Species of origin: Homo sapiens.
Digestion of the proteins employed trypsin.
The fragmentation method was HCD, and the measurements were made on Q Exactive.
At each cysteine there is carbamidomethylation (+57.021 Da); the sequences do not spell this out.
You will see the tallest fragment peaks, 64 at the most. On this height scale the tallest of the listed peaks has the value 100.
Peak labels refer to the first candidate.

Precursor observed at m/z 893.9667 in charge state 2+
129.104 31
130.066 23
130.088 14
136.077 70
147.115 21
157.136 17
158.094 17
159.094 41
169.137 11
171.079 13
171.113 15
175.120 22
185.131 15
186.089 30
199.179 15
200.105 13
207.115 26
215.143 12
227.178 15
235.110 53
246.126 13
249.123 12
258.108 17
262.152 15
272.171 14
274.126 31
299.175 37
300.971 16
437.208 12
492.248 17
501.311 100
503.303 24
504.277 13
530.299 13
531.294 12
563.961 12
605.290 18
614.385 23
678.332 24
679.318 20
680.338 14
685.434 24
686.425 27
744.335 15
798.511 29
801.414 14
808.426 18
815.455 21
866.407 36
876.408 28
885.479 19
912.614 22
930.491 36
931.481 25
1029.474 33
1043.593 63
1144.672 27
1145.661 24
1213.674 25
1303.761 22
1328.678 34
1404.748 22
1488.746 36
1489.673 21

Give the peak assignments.
mz,ion
129.104,y1-H2O
130.088,y1-NH3
147.115,y1
158.094,a2
186.089,b2
299.175,b3
686.425,y6
744.335,b7
801.414,y14++
815.455,y7
930.491,y8
1043.593,y9
1213.674,y11
1488.746,y13

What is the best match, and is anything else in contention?
NALCDGLIDELNQALK (0.99)

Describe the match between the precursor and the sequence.
With a calculated m/z of 893.9538, the error comes to +14.4 ppm.

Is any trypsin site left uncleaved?
No missed cleavages.